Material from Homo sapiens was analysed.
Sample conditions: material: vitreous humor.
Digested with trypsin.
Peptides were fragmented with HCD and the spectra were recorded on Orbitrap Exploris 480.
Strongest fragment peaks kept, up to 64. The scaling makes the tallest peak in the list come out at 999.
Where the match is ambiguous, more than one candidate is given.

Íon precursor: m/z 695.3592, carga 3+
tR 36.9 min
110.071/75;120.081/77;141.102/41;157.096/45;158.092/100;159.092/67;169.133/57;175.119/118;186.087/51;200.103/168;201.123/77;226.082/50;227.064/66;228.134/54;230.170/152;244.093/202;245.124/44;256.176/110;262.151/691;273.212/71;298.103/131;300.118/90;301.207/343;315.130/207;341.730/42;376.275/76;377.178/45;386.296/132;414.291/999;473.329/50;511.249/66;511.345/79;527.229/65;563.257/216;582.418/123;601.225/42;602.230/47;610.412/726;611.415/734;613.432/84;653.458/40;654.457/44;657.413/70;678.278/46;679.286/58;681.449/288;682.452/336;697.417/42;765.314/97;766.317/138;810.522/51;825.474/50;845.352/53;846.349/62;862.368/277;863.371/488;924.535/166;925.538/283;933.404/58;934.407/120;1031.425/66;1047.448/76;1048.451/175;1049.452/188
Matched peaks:
mz,ion
175.119,y1 +R
262.151,y2 +S
377.178,y3 +D
563.257,y4 +W
678.278,y5 +D
765.314,y6 +S
862.368,y7 +P
933.404,y8 +A
1047.448,y9 +N
301.207,b1 +[+229.1629]-A
414.291,b2 +I
511.345,b3 +P
610.412,b4 +V
681.449,b5 +A
924.535,b7 +QD
158.092,y1-NH3
245.124,y2-NH3
273.212,a1
386.296,a2
582.418,a4
653.458,a5
186.087,internal NA
200.103,internal AQ
228.134,internal LN
244.093,internal QD
300.118,internal PSD
315.130,internal AQD
511.249,internal PVAQD
601.225,internal PSDWD
159.092,Imm-W
230.170,cleaved tag
Top hit: [+229.1629]-AIPVAQDLNAPSDWDSR
Match confidence: 0.99
Formula: C88[13C]4H143N24[15N]O30; Calculated mass: 2083.0537 Da; Precursor error: +1.0 ppm; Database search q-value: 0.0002; Taxon: Homo sapiens; Precursor neutral mass: 2083.056 Da; Residues whose order the peaks leave open: Q6-D7